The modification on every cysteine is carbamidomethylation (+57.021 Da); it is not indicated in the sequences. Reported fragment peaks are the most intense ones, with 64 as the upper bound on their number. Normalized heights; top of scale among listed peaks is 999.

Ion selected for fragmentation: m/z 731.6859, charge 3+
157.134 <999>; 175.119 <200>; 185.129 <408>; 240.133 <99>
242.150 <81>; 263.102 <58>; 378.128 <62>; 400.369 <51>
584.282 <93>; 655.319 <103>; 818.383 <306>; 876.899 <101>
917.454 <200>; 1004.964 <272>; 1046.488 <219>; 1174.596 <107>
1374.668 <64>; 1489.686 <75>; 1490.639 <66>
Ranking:
  ALGSIDFDAEKEVYAFFDR, 99%
Modifications: none
Formula: C101H145N23O32
Calculated mass: 2192.0426 Da
Bond coverage: 11 of 18
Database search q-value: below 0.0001
Protein match: Acyl esterase protein (CCNA_00989, A0A0H3C6W3)
Species: Caulobacter vibrioides
Measured neutral mass: 2192.036 Da
Stretches of unproven order: A1-L2, S4-F7, A9-E10, F16-D18
Peak annotations:
- 157.134: a2
- 175.119: y1
- 185.129: b2
- 242.150: b3
- 263.102: internal DF
- 378.128: internal DFD
- 584.282: y4
- 655.319: y5
- 818.383: y6
- 917.454: y7
- 1004.964: y17²⁺
- 1046.488: y8
- 1174.596: y9
- 1374.668: y11
- 1489.686: y12

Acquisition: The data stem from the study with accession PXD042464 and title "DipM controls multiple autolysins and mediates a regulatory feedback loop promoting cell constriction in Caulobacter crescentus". Organism: Caulobacter vibrioides. Sample conditions: strain: NA1000 derivative; material: cells; extract: anti-FLAG co-immunoprecipitation after formaldehyde crosslinking. Proteolytic enzyme: trypsin. Data were collected with HCD fragmentation on Q Exactive Plus.